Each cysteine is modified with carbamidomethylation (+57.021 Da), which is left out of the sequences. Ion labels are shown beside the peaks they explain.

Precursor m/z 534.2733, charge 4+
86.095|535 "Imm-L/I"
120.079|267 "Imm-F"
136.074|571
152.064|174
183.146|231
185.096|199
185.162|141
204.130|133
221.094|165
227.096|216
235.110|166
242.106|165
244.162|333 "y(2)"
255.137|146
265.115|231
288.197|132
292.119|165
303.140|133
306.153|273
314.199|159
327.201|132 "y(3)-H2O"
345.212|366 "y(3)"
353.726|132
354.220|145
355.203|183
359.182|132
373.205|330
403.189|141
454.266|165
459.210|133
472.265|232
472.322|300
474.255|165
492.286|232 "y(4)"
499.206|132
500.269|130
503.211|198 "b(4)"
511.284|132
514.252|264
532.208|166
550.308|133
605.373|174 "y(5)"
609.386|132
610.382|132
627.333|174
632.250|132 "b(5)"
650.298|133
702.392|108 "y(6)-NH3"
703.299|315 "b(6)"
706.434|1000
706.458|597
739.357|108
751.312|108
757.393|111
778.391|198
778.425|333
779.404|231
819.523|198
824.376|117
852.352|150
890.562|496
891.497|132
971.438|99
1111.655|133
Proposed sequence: FPEEEAPSTVLSQNLFTPK
Confidence in the match: high
Lower-ranked matches: none
PTMs: none; Chemical formula: C97H148N22O32; Calculated monoisotopic mass: 2133.0630 Da; Precursor error: +0.5 ppm; Share of listed intensity explained: 20%; Backbone bonds with an ion: 7 of 18; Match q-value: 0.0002; Precursor neutral mass: 2133.064 Da; Stretches of unproven order: F1-E4, P7-N14, P18-K19

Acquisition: This one is from Homo sapiens. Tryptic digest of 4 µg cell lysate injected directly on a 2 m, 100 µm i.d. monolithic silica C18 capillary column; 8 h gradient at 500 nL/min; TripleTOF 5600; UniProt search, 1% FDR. Protease: trypsin. What were the spectra measured on? TripleTOF 5600.